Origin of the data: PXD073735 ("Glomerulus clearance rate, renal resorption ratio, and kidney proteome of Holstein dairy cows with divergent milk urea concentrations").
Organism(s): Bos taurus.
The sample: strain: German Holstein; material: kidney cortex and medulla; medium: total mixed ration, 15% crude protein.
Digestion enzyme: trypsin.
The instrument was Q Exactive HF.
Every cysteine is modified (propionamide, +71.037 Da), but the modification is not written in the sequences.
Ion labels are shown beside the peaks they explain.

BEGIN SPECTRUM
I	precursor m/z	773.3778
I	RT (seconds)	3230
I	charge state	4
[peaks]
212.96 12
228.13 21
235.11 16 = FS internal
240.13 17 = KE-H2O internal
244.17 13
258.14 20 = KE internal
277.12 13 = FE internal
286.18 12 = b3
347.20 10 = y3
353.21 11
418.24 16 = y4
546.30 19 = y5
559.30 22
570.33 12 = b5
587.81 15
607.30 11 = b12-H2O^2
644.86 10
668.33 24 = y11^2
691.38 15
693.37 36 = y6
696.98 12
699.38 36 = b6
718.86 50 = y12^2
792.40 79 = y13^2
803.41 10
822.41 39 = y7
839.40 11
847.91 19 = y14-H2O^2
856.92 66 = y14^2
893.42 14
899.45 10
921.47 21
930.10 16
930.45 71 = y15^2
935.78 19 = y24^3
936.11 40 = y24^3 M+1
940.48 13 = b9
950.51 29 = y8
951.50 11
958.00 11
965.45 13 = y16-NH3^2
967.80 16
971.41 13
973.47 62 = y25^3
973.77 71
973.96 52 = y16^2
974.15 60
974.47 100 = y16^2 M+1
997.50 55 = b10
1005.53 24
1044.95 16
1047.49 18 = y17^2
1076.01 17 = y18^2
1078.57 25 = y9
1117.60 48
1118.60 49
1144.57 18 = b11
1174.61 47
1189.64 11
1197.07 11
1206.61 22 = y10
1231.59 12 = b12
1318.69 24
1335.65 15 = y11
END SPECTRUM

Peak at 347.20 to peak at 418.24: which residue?
Observed difference: 71.04. Matching residue: alanine (A). Residue mass: 71.04.

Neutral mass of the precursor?
That works out to 3089.482 Da: (m/z − 1.00728) × 4.

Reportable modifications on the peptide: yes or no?
No reportable modification.

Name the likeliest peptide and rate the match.
TALQREPGSGFSFEFTEQQKEFQATAR
Probability: 99%
Next best: none in contention

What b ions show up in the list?
b3, b5, b6, b9, b10, b11 and b12.

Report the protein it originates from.
Medium-chain specific acyl-CoA dehydrogenase, mitochondrial (ACADM, Q3SZB4), residues 27 to 53.

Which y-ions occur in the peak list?
y3, y4, y5, y6, y7, y8, y9, y10, y11, y12, y13, y14, y15, y16, y17, y18, y24 and y25.